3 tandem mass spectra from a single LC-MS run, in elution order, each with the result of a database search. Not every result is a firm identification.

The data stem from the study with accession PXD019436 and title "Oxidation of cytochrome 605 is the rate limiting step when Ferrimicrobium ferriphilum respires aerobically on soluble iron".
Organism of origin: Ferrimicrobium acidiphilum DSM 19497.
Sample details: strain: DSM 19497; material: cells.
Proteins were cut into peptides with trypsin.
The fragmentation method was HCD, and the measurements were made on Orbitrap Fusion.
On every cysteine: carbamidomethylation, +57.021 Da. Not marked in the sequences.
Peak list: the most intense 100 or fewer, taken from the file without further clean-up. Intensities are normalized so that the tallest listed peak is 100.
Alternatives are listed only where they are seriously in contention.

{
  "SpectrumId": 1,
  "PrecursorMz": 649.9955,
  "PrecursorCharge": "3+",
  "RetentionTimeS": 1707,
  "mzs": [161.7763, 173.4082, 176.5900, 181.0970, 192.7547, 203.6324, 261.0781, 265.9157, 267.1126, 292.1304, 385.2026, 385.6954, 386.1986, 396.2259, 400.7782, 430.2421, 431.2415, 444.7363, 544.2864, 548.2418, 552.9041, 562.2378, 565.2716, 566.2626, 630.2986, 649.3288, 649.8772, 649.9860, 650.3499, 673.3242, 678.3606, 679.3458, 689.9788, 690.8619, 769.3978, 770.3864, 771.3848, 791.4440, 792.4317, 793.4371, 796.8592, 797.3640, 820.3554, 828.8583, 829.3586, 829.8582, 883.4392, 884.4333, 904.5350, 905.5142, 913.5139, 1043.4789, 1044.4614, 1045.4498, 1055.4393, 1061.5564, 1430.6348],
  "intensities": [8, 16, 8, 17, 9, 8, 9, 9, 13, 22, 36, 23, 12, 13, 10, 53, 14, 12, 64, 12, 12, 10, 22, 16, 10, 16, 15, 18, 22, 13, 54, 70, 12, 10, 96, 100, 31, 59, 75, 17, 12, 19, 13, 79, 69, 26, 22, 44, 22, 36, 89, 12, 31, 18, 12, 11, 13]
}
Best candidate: EHVQAIILCNPQ(+0.98)NPTGR - moderate / EHVQAIILCN(+0.98)PQNPTGR - very weak
Too few site-determining ions to place the modification firmly.
Ions assigned under the best match: y4 430.2421; y5 544.2864; y6 673.3242; y7 770.3864; y7²⁺ 385.6954; y8 884.4333; y9 1044.4614; b2 267.1126; b5 565.2716; b6 678.3606; b7 791.4440; b7²⁺ 396.2259; b8 904.5350; b5-NH3 548.2418; y7²⁺ M+1 386.1986; y4 M+1 431.2415; y7 M+1 771.3848

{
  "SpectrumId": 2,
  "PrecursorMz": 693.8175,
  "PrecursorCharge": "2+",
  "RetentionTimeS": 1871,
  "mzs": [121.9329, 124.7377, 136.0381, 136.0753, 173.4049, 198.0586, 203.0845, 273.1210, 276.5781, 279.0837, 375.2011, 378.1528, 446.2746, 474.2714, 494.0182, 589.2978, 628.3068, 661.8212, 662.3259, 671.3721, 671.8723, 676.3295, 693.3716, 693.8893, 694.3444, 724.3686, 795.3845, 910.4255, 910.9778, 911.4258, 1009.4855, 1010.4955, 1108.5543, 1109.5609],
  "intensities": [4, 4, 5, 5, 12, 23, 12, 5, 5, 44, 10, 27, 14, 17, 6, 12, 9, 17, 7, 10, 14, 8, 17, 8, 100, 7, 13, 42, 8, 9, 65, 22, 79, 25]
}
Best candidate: MM(+15.99)VVDADFSVQ(+0.98)K - moderate / M(+15.99)MVVDADFSVQ(+0.98)K - very weak
Too few site-determining ions to place the modification firmly.
Ions assigned under the best match: y7 795.3845; y8 910.4255; y9 1009.4855; y10 1108.5543; b2 279.0837; b3 378.1528; precursor-CH4SO²⁺ 661.8212; precursor-CH4SO²⁺ M+1 662.3259; y8 M+1 911.4258; y9 M+1 1010.4955; y10 M+1 1109.5609

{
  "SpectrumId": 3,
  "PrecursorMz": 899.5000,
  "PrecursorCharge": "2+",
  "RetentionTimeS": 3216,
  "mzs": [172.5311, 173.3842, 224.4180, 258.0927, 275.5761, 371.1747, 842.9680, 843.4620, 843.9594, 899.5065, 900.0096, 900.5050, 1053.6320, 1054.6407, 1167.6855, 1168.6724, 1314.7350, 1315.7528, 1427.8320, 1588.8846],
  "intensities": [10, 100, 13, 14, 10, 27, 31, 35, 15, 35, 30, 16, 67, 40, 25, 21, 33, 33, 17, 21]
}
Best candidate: IPCLFNPAELLLQ(+0.98)LR - moderate
Ions assigned: y9 1053.6320; y10 1167.6855; y11 1314.7350; y12 1427.8320; y14²⁺ 842.9680; b3 371.1747; precursor²⁺ 899.5065; internal PC 258.0927; y14²⁺ M+1 843.4620; y14²⁺ M+2 843.9594; precursor²⁺ M+1 900.0096; precursor²⁺ M+2 900.5050; y9 M+1 1054.6407